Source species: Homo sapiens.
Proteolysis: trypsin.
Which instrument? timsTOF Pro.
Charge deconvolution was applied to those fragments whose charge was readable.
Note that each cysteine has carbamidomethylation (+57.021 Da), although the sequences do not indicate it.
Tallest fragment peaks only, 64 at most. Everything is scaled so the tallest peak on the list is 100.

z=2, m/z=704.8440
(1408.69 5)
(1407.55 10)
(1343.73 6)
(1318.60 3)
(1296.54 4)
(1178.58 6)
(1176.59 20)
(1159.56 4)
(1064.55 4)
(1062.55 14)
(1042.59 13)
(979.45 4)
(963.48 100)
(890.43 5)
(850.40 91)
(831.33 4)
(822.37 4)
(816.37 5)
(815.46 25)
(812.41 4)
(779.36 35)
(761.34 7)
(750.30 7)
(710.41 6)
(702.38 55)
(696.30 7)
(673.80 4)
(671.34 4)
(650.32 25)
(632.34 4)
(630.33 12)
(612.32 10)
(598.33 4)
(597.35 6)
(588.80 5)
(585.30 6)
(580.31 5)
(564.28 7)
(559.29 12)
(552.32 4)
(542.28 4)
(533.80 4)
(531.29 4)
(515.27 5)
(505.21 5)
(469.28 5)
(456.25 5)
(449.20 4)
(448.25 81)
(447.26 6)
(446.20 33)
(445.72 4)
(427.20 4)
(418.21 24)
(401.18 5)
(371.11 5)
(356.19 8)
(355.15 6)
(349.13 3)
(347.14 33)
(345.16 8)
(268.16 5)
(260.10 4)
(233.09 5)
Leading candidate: TMNVLAESDPGFK
Estimated confidence: near certain
Next best: n/a
Molecular formula: C61H97N15O21S | Theoretical neutral mass: 1407.6704 Da | Precursor mass error: +2.2 ppm | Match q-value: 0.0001 | From protein: Protein NOXP20 (FAM114A1, Q8IWE2) | Residues: 238-250
Peaks accounted for:
(1408.69 5) = n/a
(1407.55 10) = n/a
(1343.73 6) = n/a
(1318.60 3) = n/a
(1296.54 4) = n/a
(1178.58 6) = n/a
(1176.59 20) = y11
(1159.56 4) = y11-NH3
(1064.55 4) = n/a
(1062.55 14) = y10
(1042.59 13) = n/a
(979.45 4) = n/a
(963.48 100) = y9
(890.43 5) = n/a
(850.40 91) = y8
(831.33 4) = n/a
(822.37 4) = n/a
(816.37 5) = n/a
(815.46 25) = n/a
(812.41 4) = n/a
(779.36 35) = y7
(761.34 7) = y7-H2O
(750.30 7) = n/a
(710.41 6) = n/a
(702.38 55) = n/a
(696.30 7) = n/a
(673.80 4) = n/a
(671.34 4) = n/a
(650.32 25) = y6
(632.34 4) = n/a
(630.33 12) = b6
(612.32 10) = b6-H2O
(598.33 4) = n/a
(597.35 6) = n/a
(588.80 5) = y11^2
(585.30 6) = n/a
(580.31 5) = n/a
(564.28 7) = n/a
(559.29 12) = b5
(552.32 4) = n/a
(542.28 4) = n/a
(533.80 4) = n/a
(531.29 4) = a5
(515.27 5) = n/a
(505.21 5) = n/a
(469.28 5) = n/a
(456.25 5) = n/a
(449.20 4) = n/a
(448.25 81) = y4
(447.26 6) = n/a
(446.20 33) = b4
(445.72 4) = n/a
(427.20 4) = n/a
(418.21 24) = a4
(401.18 5) = n/a
(371.11 5) = n/a
(356.19 8) = n/a
(355.15 6) = n/a
(349.13 3) = n/a
(347.14 33) = b3
(345.16 8) = n/a
(268.16 5) = n/a
(260.10 4) = n/a
(233.09 5) = b2